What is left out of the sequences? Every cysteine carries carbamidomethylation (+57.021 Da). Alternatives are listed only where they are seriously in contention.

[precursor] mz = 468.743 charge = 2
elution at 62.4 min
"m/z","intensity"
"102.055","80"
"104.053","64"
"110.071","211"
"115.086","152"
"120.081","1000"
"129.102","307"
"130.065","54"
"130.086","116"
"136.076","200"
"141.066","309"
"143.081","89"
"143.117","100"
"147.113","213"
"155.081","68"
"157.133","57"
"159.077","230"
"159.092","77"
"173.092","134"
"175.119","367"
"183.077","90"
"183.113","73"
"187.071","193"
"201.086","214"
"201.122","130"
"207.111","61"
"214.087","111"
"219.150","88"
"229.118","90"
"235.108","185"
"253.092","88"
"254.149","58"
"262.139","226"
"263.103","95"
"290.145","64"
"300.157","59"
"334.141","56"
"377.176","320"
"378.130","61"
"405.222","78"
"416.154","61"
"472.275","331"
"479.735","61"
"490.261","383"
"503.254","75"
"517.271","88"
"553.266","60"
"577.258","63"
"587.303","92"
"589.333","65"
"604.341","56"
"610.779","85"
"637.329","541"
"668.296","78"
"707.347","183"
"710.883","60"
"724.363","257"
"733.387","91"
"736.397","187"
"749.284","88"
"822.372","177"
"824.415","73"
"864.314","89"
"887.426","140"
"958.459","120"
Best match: EAVFLSDR
Conf.: 99%
Competing matches: none close
Explained intensity: 36%
Measured neutral mass: 935.471 Da
Stretches of unproven order: E1-A2
Explained peaks: a1 (102.06), imm. F (120.08), a2 (173.09), y1 (175.12), b2-H2O (183.08), b2 (201.09), y2 (290.15), b3 (300.16), y3 (377.18), y4 (490.26), y5 (637.33), y6 (736.40)
Further peaks fit a co-eluting peptide: ADDFAYHDPIDK (3+, m/z 469.55): y1 (147.11), b2 (187.07), y2 (262.14), y4 (472.28), y5 (587.30), y6 (724.36), y7 (887.43), y8 (958.46)

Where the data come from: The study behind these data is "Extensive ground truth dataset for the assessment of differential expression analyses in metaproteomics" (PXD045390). The digest was prepared with trypsin. Acquisition details: instrument Orbitrap Exploris 480, fragmentation HCD.